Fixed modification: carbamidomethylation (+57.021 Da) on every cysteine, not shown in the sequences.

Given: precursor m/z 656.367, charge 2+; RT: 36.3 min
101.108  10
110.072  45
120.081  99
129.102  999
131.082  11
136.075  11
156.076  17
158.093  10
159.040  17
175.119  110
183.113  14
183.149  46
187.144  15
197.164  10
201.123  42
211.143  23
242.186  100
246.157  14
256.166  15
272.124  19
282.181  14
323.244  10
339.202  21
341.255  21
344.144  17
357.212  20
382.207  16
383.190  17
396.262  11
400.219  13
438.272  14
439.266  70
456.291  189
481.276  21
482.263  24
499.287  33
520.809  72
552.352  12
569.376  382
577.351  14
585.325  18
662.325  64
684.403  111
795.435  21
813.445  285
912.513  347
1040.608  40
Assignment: [Carbamyl]-DLKVEDIPLAR
Probability correct: 0.99
Alternative assignments: -
Chemical formula: C57H98N16O19 | Intensity explained: 60% | Bond coverage: 9 of 10 | Protein match: Apolipoprotein B-100 (APOB, P04114) | Protein's organism: Homo sapiens | Order not shown by the fragments: P8-L9
Annotated peaks: immonium K 101.108; y1-NH3 158.093; b1 159.040; y1 175.119; int(IP-CO) 183.149; int(IP) 211.143; int(LK) 242.186; y2 246.157; b2 272.124; int(PLA) 282.181; int(KVE-H2O) 339.202; int(LKV) 341.255; int(VED) 344.144; int(KVE) 357.212; b3-H2O 382.207; b3-NH3 383.190; b3 400.219; y4-NH3 439.266; y4 456.291; b4-H2O 481.276; b4-NH3 482.263; b4 499.287; y9++ 520.809; y5-NH3 552.352; y5 569.376; y10++ 577.351; y6 684.403; y7-H2O 795.435; y7 813.445; y8 912.513; y9 1040.608

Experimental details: Sample: Homo sapiens. The sample: material: lung tissue; clinical group: adjacent non-tumor lung; method: label-free LC-MS/MS, Q Exactive, basic reversed-phase fractionation; fraction: bRPLC fraction 12. Protease for the digest: trypsin. Fragmentation type: HCD.